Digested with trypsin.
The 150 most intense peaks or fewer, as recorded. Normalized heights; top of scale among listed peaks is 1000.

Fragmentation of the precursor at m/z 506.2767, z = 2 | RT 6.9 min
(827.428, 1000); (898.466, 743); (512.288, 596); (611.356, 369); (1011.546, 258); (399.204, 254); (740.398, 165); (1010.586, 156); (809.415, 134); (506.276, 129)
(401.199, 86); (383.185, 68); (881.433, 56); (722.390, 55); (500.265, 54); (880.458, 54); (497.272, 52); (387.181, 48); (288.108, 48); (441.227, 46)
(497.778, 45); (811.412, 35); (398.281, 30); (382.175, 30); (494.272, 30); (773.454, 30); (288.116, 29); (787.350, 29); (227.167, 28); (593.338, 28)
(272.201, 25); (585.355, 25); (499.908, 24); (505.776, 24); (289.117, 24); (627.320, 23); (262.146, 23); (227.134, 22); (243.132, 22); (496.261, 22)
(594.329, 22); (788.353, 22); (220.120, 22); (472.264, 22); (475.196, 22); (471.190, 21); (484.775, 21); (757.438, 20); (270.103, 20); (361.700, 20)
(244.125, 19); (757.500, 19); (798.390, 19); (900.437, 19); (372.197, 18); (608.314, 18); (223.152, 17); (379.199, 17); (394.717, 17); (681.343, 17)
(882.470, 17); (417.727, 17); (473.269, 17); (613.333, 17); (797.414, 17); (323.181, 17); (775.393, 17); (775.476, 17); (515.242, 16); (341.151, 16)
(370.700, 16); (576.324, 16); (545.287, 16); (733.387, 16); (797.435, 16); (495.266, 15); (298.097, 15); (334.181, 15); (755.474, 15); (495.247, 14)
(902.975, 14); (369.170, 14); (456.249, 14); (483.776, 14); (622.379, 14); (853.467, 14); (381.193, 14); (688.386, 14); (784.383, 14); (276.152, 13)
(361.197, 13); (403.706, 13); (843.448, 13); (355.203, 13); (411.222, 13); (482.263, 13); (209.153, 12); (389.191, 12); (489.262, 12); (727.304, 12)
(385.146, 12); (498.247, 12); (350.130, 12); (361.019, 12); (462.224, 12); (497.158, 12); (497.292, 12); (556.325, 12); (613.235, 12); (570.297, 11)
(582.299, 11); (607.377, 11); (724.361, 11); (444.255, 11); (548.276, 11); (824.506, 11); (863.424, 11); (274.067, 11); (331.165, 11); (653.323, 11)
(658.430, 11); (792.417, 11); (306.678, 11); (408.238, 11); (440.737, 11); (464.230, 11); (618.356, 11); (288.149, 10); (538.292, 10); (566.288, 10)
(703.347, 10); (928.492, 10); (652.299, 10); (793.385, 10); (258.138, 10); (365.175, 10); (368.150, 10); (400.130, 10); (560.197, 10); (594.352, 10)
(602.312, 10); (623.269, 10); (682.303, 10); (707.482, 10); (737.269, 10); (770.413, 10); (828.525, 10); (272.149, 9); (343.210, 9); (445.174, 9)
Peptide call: IASEVLHSR
Confidence: 0.99
Mods: none; Molecular formula: C43H74N14O14; Calculated monoisotopic mass: 1010.5509 Da; Intensity explained: 68%; Bond coverage: 7 of 8; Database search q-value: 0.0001; Observed mass: 1010.539 Da; Order not shown by the fragments: S8-R9
Fragment assignments: 827.428 is y7, 898.466 is y8, 512.288 is y4, 611.356 is y5, 1011.546 is parent, 399.204 is y3, 740.398 is y6, 809.415 is y7-H2O, 506.276 is parent++, 401.199 is b4, 383.185 is b4-H2O, 881.433 is y8-NH3, 722.390 is y6-H2O, 500.265 is b5, 880.458 is y8-H2O, 497.272 is parent-H2O++, 387.181 is int ASEV, 441.227 is y8-NH3++, 497.778 is parent-H2O++ iso1, 382.175 is y3-NH3, 288.116 is int ASE, 262.146 is y2, 594.329 is y5-NH3, 270.103 is int ASE-H2O, 361.700 is y6-H2O++, 370.700 is y6++, 495.266 is y4-NH3, 381.193 is y3-H2O